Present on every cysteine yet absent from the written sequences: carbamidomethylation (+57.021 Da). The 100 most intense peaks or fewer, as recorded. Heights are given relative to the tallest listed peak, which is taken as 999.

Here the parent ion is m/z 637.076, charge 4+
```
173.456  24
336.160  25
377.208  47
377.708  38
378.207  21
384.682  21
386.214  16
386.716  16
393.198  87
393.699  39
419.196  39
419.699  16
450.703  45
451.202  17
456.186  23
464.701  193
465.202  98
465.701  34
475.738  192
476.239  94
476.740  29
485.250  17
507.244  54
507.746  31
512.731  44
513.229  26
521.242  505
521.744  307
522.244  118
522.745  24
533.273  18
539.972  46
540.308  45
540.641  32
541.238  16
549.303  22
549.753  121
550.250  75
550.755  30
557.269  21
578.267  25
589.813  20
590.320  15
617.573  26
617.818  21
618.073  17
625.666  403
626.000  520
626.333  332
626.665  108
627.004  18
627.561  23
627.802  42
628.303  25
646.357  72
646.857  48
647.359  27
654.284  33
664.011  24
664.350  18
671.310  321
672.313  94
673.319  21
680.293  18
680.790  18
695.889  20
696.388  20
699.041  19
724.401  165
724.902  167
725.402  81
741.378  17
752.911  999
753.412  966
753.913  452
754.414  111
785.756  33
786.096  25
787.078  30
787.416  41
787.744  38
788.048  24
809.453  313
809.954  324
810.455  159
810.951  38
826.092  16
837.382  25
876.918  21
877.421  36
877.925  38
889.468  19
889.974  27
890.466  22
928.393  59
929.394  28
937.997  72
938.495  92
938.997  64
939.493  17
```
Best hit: ADDRVNPCIGGVILFHETLYQK
Chance of being right: 0.99
Calculated mass: 2544.2795 Da; Intensity explained: 87%; Bond coverage: 11 of 21; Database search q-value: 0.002; Measured neutral mass: 2544.275 Da; Peptide ends: one end was not made by the enzyme
Peaks accounted for: 336.160 (b6++), 384.682 (b7++), 456.186 (b8-NH3++), 464.701 (b8++), 465.202 (b8++ isotope), 465.701 (b8++ 2nd isotope), 507.244 (internal ETLY), 512.731 (b9-NH3++), 513.229 (b9-NH3++ isotope), 521.242 (b9++), 521.744 (b9++ isotope), 522.244 (b9++ 2nd isotope), 522.745 (b9++ 3rd isotope), 533.273 (y8++), 539.972 (y14+++), 540.308 (y14+++ isotope), 540.641 (y14+++ 2nd isotope), 541.238 (b10-NH3++), 549.753 (b10++), 550.250 (b10++ isotope), 550.755 (b10++ 2nd isotope), 557.269 (b5), 578.267 (b11++), 589.813 (y9++), 625.666 (y16+++), 626.000 (y16+++ isotope), 626.333 (y16+++ 2nd isotope), 626.665 (y16+++ 3rd isotope), 627.802 (b12++), 628.303 (b12++ isotope), 646.357 (y10++), 646.857 (y10++ isotope), 647.359 (y10++ 2nd isotope), 654.284 (b6-NH3), 671.310 (b6), 672.313 (b6 isotope), 673.319 (b6 2nd isotope), 695.889 (y11++), 696.388 (y11++ isotope), 724.401 (y12++), 724.902 (y12++ isotope), 725.402 (y12++ 2nd isotope), 752.911 (y13++), 753.412 (y13++ isotope), 753.913 (y13++ 2nd isotope), 754.414 (y13++ 3rd isotope), 787.078 (y20+++), 787.416 (y20+++ isotope), 787.744 (y20+++ 2nd isotope), 809.453 (y14++), 809.954 (y14++ isotope), 810.455 (y14++ 2nd isotope), 810.951 (y14++ 3rd isotope), 889.468 (y15++), 889.974 (y15++ isotope), 928.393 (b8), 929.394 (b8 isotope), 937.997 (y16++), 938.495 (y16++ isotope), 938.997 (y16++ 2nd isotope), 939.493 (y16++ 3rd isotope)

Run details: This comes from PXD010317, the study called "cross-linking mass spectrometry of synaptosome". Source species: Mus musculus. Sample conditions: run type: fraction series; strain: C57BL/6; material: hippocampus; extract: synaptosome fraction; treatment: DSSO cross-linking; fraction: SCX fraction 17. Proteins were cut into peptides with trypsin. Run on LTQ Orbitrap Elite, fragmented with CID.